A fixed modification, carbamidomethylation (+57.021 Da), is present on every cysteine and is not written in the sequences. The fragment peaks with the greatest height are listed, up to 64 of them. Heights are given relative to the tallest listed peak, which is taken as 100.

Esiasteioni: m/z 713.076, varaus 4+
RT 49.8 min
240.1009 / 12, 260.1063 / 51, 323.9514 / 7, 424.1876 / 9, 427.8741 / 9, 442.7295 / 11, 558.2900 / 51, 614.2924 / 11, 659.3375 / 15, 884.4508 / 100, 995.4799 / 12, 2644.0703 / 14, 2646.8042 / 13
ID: MQVDQEEPHTEEQQQQPQTPAENK - uncertain
What each peak is:
- b2, 260.1063
- y8(2+), 442.7295
- y5, 558.2900
- y6, 659.3375
- y8, 884.4508
- y17(2+), 995.4799

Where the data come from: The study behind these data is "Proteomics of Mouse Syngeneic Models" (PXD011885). Source organism: Mus musculus. Experimental condition: strain: A20; tumor type: B cell lymphoma; extract: membrane-enriched fraction. The peptides result from digestion with trypsin. Data were collected with HCD fragmentation on Q Exactive.